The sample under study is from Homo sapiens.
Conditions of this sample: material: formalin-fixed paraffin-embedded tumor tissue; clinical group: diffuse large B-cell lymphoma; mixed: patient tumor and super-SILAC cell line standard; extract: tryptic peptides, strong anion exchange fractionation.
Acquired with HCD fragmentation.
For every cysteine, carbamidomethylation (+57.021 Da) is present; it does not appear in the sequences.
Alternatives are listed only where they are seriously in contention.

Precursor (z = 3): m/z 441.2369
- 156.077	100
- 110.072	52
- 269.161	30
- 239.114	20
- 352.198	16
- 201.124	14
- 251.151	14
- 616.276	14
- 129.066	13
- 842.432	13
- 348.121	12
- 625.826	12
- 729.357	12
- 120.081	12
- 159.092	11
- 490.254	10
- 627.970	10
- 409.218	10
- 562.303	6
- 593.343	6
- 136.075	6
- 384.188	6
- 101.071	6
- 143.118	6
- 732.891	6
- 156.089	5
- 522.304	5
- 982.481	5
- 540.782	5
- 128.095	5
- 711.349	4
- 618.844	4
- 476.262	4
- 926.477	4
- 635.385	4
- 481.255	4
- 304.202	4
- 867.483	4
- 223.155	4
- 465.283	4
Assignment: AGLTHLITMDLH, 65%; or AGLTHIITMDLH, 30%
Leucine and isoleucine cannot be told apart here.
Neutral mass: 1320.689 Da
Peaks accounted for (best match): 156.077: y1 | 269.161: y2 | 384.188: y3 | 616.276: y5 | 729.357: y6 | 842.432: y7 | 490.254: y8++ | 540.782: y9++ | 625.826: y11++ | 129.066: b2 | 593.343: b6 | 251.151: y2-H2O | 711.349: y6-H2O | 481.255: y8-H2O++ | 101.071: a2 | 239.114: TH internal | 348.121: TMD internal | 352.198: LTH internal | 409.218: GLTH internal | 465.283: LTHL internal | 110.072: imm(H)